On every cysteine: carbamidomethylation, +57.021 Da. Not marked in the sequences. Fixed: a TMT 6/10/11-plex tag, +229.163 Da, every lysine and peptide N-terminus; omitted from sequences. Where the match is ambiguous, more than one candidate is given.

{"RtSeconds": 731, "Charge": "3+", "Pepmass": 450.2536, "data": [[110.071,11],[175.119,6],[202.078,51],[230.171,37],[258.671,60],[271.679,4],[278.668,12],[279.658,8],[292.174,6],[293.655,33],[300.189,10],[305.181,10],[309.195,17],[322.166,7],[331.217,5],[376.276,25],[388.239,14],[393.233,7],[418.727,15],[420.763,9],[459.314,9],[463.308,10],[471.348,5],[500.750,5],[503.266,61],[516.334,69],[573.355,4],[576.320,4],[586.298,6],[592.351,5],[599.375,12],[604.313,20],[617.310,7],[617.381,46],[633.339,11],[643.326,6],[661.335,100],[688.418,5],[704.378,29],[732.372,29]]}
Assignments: {"376.276": "y1", "459.314": "y2", "516.334": "y3", "258.671": "y3²⁺", "617.381": "y4", "309.195": "y4²⁺", "688.418": "y5", "331.217": "b1", "388.239": "b2", "503.266": "b3", "604.313": "b4", "661.335": "b5", "732.372": "b6", "599.375": "y4-H2O", "300.189": "y4-H2O²⁺", "586.298": "b4-H2O", "643.326": "b5-H2O", "576.320": "a4", "633.339": "a5", "704.378": "a6", "230.171": "cleaved tag"}
Call: TGDTGATGT[-18.0106]K
How sure: very likely, 90%
PTMs: dehydration on T9
Calculated monoisotopic mass: 1347.7400 Da
Error: -0.8 ppm
Bond coverage: 9 of 9
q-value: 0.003
Order taken from the database: none

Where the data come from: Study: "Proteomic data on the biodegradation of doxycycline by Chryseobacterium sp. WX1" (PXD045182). Sample origin: Chryseobacterium sp. P567. Digest: trypsin. Instrument and fragmentation method: Orbitrap Exploris 480, HCD.